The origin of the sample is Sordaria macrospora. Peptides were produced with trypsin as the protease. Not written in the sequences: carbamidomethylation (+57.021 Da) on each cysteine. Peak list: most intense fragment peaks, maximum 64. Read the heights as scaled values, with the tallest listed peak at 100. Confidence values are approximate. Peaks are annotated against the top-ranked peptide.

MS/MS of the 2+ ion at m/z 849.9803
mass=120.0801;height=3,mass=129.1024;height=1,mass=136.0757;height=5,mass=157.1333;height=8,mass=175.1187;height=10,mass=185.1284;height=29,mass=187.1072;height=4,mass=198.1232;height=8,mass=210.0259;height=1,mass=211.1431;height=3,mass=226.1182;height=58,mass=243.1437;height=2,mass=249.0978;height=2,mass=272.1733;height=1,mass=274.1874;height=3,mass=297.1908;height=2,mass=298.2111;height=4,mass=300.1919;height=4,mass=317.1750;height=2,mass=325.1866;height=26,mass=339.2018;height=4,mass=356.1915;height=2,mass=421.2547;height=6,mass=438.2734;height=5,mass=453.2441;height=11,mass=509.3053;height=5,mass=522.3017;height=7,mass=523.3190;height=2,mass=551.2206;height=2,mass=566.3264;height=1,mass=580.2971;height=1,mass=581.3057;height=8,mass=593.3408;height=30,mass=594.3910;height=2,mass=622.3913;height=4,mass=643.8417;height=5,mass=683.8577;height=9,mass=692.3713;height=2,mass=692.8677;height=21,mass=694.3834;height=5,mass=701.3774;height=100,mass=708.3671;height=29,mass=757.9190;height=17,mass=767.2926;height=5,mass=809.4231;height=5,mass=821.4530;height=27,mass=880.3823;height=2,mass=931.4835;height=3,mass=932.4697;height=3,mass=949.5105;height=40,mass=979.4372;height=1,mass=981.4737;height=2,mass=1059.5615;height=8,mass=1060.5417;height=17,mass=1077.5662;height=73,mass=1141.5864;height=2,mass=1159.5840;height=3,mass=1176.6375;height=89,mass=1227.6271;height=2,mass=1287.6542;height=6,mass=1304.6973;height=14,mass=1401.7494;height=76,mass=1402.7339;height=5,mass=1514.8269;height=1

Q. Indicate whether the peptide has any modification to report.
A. No, none to report.

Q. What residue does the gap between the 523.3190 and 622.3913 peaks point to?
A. Here the gap is 99.0723, a match for valine (V) with its residue mass of 99.0684.

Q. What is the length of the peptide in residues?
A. 15 residues in total.

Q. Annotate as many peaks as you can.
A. 175.1187 is y1, 274.1874 is y2, 421.2547 is y3, 522.3017 is y4, 593.3408 is y5, 708.3671 is y6, 821.4530 is y7, 949.5105 is y8, 1077.5662 is y9, 1176.6375 is y10, 1304.6973 is y11, 1401.7494 is y12, 701.3774 is y12^2+, 1514.8269 is y13, 757.9190 is y13^2+, 185.1284 is b2, 298.2111 is b3, 523.3190 is b5, 622.3913 is b6, 1059.5615 is y9-H2O, 1060.5417 is y9-NH3, 643.8417 is y11-H2O^2+, 692.3713 is y12-H2O^2+, 692.8677 is y12-NH3^2+, 157.1333 is a2, 198.1232 is int PQ-CO, 211.1431 is int LP, 226.1182 is int PQ, 325.1866 is int PQV, 339.2018 is int LPQ, 356.1915 is int QVQ, 438.2734 is int LPQV, 453.2441 is int PQVQ, 581.3057 is int PQVQQ, 694.3834 is int PQVQQI, 120.0801 is imm(F)

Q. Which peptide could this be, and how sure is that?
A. LALPQVQQIDATFVR (99%)

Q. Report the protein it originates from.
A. Protein phosphatase 1 regulatory subunit 7 (SMACR_04650, A0A8S8ZHM9), residues 320 to 334.

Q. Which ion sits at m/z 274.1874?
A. m/z 274.1874: y2, the last 2 residues (VR), charge 1+.

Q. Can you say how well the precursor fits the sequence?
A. The deviation from the calculated m/z of 849.9805 is -0.2 ppm.

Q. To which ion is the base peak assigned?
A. The ion at m/z 701.3774 is y12^2+, corresponding to the last 12 residues (PQVQQIDATFVR), charge 2+.